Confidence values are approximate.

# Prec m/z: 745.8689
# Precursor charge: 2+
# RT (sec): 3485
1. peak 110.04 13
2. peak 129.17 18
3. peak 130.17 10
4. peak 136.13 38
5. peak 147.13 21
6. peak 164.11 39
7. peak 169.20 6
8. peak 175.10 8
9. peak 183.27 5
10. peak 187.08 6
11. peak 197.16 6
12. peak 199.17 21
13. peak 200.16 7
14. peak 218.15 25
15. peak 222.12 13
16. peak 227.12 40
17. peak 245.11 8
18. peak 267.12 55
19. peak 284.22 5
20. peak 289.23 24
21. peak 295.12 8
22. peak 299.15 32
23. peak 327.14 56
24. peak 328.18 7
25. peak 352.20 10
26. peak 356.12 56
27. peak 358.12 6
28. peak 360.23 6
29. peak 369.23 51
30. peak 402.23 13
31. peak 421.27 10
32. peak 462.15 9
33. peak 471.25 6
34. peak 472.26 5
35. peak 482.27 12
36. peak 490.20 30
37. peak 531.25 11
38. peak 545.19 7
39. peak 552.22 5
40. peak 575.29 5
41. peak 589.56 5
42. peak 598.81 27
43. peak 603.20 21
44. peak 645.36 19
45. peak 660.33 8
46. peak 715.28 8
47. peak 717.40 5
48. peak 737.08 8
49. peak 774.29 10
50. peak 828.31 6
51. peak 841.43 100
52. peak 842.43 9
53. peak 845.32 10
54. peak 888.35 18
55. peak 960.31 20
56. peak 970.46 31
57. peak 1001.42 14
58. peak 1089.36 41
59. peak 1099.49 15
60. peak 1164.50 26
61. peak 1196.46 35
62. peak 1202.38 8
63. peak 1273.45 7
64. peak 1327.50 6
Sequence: [Delta:H(2)C(2)]-HYYLGNADEIAAK (leaning)
Assigned peaks: {"147.13": "y1 +K", "218.15": "y2 +A", "289.23": "y3 +A", "402.23": "y4 +I", "531.25": "y5 +E", "717.40": "y7 +AD", "888.35": "y9 +GN", "1001.42": "y10 +L", "1164.50": "y11 +Y", "164.11": "b1 +[Delta:H(2)C(2)]-H", "327.14": "b2 +Y", "490.20": "b3 +Y", "603.20": "b4 +L", "660.33": "b5 +G", "774.29": "b6 +N", "845.32": "b7 +A", "960.31": "b8 +D", "1089.36": "b9 +E", "545.19": "b9++", "1202.38": "b10 +I", "1273.45": "b11 +A", "129.17": "y1-H2O", "828.31": "b7-NH3", "299.15": "a2", "462.15": "a3", "575.29": "a4", "737.08": "p-H2O++", "110.04": "imm(H)"}

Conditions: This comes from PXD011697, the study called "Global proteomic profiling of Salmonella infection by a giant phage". The origin of the sample is Salmonella phage SPN3US. Protein digestion was performed with trypsin. The instrument used was Orbitrap Fusion Lumos. Expect fragment mass errors of up to 0.5 m/z.